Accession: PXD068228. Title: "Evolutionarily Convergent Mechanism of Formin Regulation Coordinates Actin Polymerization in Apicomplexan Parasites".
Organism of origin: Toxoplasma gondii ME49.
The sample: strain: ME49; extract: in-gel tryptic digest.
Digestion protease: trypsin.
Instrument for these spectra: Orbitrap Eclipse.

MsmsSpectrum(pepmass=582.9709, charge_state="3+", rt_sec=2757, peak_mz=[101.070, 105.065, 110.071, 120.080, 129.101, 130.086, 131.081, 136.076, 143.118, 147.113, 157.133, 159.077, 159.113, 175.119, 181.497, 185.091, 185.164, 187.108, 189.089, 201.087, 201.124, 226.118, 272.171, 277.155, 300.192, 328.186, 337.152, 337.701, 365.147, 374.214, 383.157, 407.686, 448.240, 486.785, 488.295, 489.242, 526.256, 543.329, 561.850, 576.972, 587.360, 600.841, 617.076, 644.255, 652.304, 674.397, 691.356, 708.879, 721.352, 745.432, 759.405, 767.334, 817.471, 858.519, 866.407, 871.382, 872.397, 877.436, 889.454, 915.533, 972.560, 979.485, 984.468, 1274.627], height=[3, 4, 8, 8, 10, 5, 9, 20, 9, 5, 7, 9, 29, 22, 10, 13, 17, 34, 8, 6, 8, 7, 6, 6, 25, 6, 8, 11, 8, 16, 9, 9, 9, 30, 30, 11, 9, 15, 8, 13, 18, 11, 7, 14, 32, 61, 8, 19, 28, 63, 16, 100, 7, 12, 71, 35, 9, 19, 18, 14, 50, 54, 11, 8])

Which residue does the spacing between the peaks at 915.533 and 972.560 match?
Taking the difference yields 57.027, in agreement with glycine (G), residue mass 57.021.

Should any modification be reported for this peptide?
No, there is none to report.

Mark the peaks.
y1 +R at 175.119 | y4 +ANK at 488.295 | y5 +V at 587.360 | y6 +S at 674.397 | y6^2 at 337.701 | y7 +A at 745.432 | y8 +L at 858.519 | y9 +G at 915.533 | y10 +G at 972.560 | y10^2 at 486.785 | y11^2 +I at 543.329 | y12^2 +D at 600.841 | y14^2 +SE at 708.879 | y15^2 +T at 759.405 | b6-H2O at 644.255 | b9-H2O at 871.382 | b10-H2O at 984.468 | a1 at 101.070 | p-H2O^3 at 576.972

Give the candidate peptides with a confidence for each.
{"QTTSEDIGGLASVANKR": "confident, 99%"}
Likely co-fragmented peptide: SVLVDYDAAGR (2+), giving b2 at 187.108 | b3 at 300.192 | y4 at 374.214 | y5 at 489.242 | y6 at 652.304 | y7 at 767.334 | y8 at 866.407 | y9 at 979.485